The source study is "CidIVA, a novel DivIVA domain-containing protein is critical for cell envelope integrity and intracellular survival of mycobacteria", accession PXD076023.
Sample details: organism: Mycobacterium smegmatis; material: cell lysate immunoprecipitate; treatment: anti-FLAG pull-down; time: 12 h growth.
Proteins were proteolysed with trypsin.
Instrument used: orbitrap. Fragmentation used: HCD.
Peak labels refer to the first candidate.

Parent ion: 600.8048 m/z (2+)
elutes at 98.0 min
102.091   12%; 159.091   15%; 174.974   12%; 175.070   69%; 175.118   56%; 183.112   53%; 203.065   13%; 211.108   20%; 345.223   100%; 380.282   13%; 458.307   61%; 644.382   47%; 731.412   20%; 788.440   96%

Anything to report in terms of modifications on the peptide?
The answer is yes: cyclisation to pyroglutamate on the N-terminus.

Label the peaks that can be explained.
ion	m/z
imm(W)	159.09
int DS-CO	175.07
y(1)	175.12
a(2)	183.11
int DS	203.07
b(2)	211.11
y(3)	345.22
y(4)	458.31
y(5)	644.38
y(6)	731.41
y(7)	788.44

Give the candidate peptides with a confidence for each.
[-17.0265]-QVDSGSWLGLR (prob. 99%)

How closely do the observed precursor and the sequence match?
The calculated m/z is 600.8040, so the error is +1.3 ppm.